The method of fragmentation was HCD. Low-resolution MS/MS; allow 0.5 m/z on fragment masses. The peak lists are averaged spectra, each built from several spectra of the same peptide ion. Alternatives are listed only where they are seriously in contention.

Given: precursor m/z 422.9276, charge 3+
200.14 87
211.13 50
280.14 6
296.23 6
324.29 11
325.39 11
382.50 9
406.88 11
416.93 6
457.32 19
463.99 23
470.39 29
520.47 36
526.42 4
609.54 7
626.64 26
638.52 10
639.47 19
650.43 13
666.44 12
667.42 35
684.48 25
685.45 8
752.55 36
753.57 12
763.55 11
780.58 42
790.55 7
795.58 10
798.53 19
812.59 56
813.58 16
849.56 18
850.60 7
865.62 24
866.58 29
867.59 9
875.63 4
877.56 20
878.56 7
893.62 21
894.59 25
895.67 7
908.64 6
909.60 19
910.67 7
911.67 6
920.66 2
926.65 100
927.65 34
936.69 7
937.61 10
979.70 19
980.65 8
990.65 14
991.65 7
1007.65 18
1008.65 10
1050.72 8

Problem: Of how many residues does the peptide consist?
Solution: 10 residues long.

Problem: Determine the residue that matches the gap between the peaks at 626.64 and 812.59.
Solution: Delta = 185.95; match: tryptophan (W) (residue mass 186.08).

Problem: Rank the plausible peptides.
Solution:
#1 LNLNWRPILK, 0.99

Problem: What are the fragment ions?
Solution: 200.14 is a2, 211.13 is b2-NH3, 324.29 is b3-NH3, 406.88 is y6^2+, 463.99 is y7^2+, 470.39 is y4, 520.47 is y8^2+, 609.54 is y5-NH3, 626.64 is y5, 795.58 is y6-NH3, 812.59 is y6, 813.58 is y6 isotope, 877.56 is b7-NH3, 878.56 is b7-NH3 isotope, 894.59 is b7, 895.67 is b7 isotope, 909.60 is y7-NH3, 910.67 is y7-NH3 isotope, 926.65 is y7, 927.65 is y7 isotope, 990.65 is b8-NH3, 991.65 is b8-NH3 isotope, 1007.65 is b8, 1008.65 is b8 isotope

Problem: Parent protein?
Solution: FACT complex subunit SPT16 (SPT16, Q8H6B1), residues 911 to 920.

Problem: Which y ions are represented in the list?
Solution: y4, y5, y6, y7 and y8.

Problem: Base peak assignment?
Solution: For m/z 926.65, the assignment is y7: the last 7 residues (NWRPILK), charge 1+.

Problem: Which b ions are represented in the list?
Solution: b7 and b8.